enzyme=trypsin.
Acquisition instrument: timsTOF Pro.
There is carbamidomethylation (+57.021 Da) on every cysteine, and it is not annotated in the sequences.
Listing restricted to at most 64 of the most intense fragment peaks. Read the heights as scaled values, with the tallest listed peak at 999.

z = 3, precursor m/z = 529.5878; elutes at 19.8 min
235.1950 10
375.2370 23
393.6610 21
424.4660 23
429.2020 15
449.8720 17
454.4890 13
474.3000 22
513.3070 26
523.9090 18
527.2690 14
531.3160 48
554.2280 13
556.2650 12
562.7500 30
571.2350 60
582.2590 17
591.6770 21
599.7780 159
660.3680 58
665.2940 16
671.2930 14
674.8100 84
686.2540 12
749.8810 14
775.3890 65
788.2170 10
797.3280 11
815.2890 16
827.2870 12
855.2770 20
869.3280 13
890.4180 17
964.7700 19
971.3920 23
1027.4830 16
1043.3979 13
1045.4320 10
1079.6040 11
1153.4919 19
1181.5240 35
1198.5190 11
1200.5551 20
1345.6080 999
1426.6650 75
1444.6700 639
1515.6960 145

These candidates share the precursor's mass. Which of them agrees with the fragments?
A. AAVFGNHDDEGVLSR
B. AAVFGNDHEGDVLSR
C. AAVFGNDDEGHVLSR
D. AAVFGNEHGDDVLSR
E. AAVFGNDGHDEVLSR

AAVFGNHDDEGVLSR, candidate A. Matches (b and y ions) = 11 for A, 8 for B, 7 for C, 7 for D and 7 for E.

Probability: 0.99
Fragment assignments: 375.2370: y3, 474.3000: y4, 531.3160: y5, 660.3680: y6, 775.3890: y7, 890.4180: y8, 1027.4830: y9, 599.7780: y11++, 1345.6080: y12, 1444.6700: y13, 1515.6960: y14, 513.3070: y5-H2O, 562.7500: y10-NH3++, 1181.5240: y11-NH3, 1426.6650: y13-H2O, 523.9090: precursor-NH3+++